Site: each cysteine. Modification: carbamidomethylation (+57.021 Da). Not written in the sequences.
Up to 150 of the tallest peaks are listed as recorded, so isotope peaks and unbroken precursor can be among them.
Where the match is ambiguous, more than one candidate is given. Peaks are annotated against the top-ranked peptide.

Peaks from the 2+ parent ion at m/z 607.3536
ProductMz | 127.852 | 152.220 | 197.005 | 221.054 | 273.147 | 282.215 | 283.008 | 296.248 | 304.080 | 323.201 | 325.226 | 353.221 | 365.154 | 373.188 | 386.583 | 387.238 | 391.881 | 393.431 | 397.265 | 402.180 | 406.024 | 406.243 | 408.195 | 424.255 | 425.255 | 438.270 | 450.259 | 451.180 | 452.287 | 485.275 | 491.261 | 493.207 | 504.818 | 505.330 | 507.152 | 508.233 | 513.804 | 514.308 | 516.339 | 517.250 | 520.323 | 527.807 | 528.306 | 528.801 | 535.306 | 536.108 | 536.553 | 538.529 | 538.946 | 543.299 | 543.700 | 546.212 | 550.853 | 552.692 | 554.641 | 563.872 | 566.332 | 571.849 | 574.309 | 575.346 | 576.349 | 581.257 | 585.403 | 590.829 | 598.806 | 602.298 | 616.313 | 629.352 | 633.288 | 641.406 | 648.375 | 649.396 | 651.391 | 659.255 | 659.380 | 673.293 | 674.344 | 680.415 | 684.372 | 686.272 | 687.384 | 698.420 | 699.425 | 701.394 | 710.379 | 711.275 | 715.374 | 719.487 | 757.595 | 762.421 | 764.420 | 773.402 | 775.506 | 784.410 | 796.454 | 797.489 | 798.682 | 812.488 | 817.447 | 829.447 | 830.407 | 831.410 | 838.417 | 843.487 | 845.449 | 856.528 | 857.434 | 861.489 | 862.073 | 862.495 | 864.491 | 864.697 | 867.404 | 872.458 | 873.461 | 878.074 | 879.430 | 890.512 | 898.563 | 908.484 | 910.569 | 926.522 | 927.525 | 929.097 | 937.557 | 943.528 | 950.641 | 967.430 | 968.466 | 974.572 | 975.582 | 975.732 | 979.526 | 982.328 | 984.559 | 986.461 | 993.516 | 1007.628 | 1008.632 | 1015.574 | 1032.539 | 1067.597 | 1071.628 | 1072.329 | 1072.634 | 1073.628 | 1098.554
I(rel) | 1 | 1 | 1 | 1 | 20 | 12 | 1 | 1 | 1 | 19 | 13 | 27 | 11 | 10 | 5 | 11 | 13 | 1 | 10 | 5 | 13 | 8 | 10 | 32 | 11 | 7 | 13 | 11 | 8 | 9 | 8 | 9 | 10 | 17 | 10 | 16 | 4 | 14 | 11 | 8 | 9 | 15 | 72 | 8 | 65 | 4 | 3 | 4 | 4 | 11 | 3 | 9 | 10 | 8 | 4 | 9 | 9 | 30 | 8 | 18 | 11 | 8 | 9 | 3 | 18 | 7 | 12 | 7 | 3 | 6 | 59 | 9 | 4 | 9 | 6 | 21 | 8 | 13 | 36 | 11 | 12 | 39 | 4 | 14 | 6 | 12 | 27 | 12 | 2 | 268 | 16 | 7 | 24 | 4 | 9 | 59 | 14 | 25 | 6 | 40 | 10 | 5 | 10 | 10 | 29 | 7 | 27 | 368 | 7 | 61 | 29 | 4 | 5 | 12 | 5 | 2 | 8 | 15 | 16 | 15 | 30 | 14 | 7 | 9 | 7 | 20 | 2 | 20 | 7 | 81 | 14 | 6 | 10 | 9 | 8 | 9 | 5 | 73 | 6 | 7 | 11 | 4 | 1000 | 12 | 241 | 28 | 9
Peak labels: 648.375 (y5), 762.421 (y6 +N), 861.489 (y7 +V), 974.572 (y8 +I), 1071.628 (y9 +P), 353.221 (b4), 452.287 (b5 +V), 566.332 (b6 +N), 1067.597 (b10), 698.420 (y6-64), 797.489 (y7-64), 910.569 (y8-64), 1007.628 (y9-64), 527.807 (y9-17^2), 890.512 (b9-64), 325.226 (a4), 424.255 (internal PIVN), 425.255 (internal PIVN M+1), 699.425 (y6-64 M+1), 862.495 (y7 M+1), 975.582 (y8 M+1), 1008.632 (y9-64 M+1), 1072.634 (y9 M+1), 1073.628 (y9 M+2)
What it could be:
  AAPIVNLM[+15.9949]QLK | 99%
Modified residues: oxidation on M8
Elemental formula: C54H96N14O15S
Monoisotopic mass: 1212.6900 Da
Matched intensity: 64%
Backbone bonds with an ion: 6 of 10
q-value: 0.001

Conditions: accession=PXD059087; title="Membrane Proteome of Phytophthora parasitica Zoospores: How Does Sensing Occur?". Species: Phytophthora nicotianae. Sample conditions: material: zoospore cell body membrane fraction; time: zoospore stage; medium: V8 liquid medium, then 2% water agar for 7 days, zoospores released in water; extract: membrane-enriched (Mem-PER), SDS-PAGE gel band in-gel tryptic digest. Proteolysis was carried out with trypsin. Instrument for these spectra: timsTOF Pro.